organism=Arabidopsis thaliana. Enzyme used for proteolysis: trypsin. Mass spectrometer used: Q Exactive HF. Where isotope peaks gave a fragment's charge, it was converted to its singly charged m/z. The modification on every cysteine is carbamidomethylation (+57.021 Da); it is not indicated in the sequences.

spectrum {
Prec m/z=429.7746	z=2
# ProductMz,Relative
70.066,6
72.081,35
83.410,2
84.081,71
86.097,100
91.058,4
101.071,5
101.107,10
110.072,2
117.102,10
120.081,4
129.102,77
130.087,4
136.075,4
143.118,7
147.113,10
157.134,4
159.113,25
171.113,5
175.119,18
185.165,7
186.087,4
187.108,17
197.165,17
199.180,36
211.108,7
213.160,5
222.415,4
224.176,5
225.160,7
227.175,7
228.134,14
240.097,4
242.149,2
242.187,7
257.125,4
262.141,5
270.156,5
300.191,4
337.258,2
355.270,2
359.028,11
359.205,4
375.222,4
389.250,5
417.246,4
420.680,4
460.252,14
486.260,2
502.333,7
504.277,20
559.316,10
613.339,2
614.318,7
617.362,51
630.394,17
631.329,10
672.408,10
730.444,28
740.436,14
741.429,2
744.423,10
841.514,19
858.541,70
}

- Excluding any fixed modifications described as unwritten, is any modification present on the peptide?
  No, none to report.

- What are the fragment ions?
  175.119  y1 +R
417.246  y3 +IE
504.277  y4 +S
617.362  y5 +L
730.444  y6 +L
242.187  b2 +KL
355.270  b3 +L
224.176  b2-H2O
225.160  b2-NH3
337.258  b3-H2O
101.107  a1
858.541  precursor
84.081  imm(K-NH3)
86.097  imm(L/I)

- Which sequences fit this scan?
  KLLSIER (95%)

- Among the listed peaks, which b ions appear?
  b2 and b3.

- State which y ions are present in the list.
  y1, y3, y4, y5 and y6.

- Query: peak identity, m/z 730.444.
  At m/z 730.444: y6, corresponding to the last 6 residues (LLSIER), charge 1+.

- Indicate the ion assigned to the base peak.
  m/z 86.097 is labelled imm(L/I), which refers to the immonium ion of leucine or isoleucine.